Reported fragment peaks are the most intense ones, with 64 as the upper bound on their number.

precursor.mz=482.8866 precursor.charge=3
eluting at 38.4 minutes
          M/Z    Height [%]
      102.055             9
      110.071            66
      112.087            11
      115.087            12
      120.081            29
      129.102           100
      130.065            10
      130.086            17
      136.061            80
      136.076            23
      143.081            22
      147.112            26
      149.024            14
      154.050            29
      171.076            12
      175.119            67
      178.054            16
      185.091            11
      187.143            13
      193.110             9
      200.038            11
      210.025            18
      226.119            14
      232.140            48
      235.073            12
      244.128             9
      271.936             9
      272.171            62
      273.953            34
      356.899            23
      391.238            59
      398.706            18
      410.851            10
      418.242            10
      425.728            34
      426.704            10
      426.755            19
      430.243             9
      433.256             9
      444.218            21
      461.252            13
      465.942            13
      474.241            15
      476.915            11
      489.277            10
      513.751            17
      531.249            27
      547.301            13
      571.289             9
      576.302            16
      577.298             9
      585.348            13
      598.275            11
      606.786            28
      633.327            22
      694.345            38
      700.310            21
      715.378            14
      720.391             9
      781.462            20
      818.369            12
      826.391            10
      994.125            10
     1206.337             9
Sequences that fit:
* SM[+15.9949]WTEHKSPDGR 99%
Mods: oxidation on M2 | Calculated mass: 1445.6358 Da | Intensity explained: 25% | Backbone bonds with an ion: 7 of 11 | Observed mass: 1445.638 Da
Marked peaks:
Imm-E	102.06
Imm-H	110.07
Imm-R-NH3	112.09
b2-CH4SO	171.08
y1	175.12
y2	232.14
b2	235.07
y7^2	398.71
y4	444.22
y9^2	513.75
y5	531.25
y10-NH3^2	598.28
y10^2	606.79

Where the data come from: Organisms in this study: Homo sapiens and Mus musculus. The proteins underwent trypsin digestion. What were the spectra measured on? Q Exactive.